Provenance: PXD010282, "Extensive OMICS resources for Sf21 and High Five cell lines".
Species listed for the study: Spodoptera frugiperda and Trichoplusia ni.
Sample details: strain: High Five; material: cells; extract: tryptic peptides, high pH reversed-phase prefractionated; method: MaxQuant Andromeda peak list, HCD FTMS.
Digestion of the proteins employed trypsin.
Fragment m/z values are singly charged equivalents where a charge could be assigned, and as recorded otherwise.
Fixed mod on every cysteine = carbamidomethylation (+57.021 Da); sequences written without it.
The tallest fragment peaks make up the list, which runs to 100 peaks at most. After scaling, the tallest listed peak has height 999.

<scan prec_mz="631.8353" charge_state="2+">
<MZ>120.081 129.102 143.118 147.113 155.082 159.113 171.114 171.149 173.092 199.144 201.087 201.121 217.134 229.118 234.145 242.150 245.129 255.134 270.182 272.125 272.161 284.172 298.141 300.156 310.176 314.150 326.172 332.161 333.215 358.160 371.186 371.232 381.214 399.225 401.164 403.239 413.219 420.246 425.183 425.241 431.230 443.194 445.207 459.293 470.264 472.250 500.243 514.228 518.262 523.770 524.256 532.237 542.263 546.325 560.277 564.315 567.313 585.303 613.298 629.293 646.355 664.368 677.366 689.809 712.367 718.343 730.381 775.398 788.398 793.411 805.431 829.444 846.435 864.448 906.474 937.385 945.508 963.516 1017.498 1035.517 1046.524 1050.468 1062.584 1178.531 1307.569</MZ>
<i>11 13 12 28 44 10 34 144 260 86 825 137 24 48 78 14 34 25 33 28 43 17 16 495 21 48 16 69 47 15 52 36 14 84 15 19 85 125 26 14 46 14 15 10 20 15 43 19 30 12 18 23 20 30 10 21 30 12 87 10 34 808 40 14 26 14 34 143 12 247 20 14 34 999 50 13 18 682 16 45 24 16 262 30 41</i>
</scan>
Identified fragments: 147.113 -> y(1) +K; 234.145 -> y(2) +S; 333.215 -> y(3) +V; 420.246 -> y(4) +S; 567.313 -> y(5) +F; 664.368 -> y(6) +P; 793.411 -> y(7) +E; 864.448 -> y(8) +A; 963.516 -> y(9) +V; 1062.584 -> y(10) +V; 201.087 -> b(2) +AE; 300.156 -> b(3) +V; 399.225 -> b(4) +V; 470.264 -> b(5) +A; 129.102 -> y(1)-H2O; 646.355 -> y(6)-H2O; 775.398 -> y(7)-H2O; 846.435 -> y(8)-H2O; 945.508 -> y(9)-H2O; 381.214 -> b(4)-H2O; 173.092 -> a(2); 272.161 -> a(3); 371.232 -> a(4); 143.118 -> int(VA-CO); 171.114 -> int(VA); 171.149 -> int(VV-CO); 199.144 -> int(VV); 217.134 -> int(PF-CO); 229.118 -> int(EV); 245.129 -> int(PF); 270.182 -> int(VVA); 298.141 -> int(AEP); 314.150 -> int(PFS-H2O); 332.161 -> int(PFS); 431.230 -> int(PFSV); 445.207 -> int(AEPF); 518.262 -> int(PFSVS); 120.081 -> F immonium
Candidate: AEVVAEPFSVSK
Assignment confidence: 99%
Formula: C57H91N13O19 | Theoretical neutral mass: 1261.6554 Da | Precursor mass error: +0.5 ppm | Matched intensity: 82% | Bonds covered: 10 of 11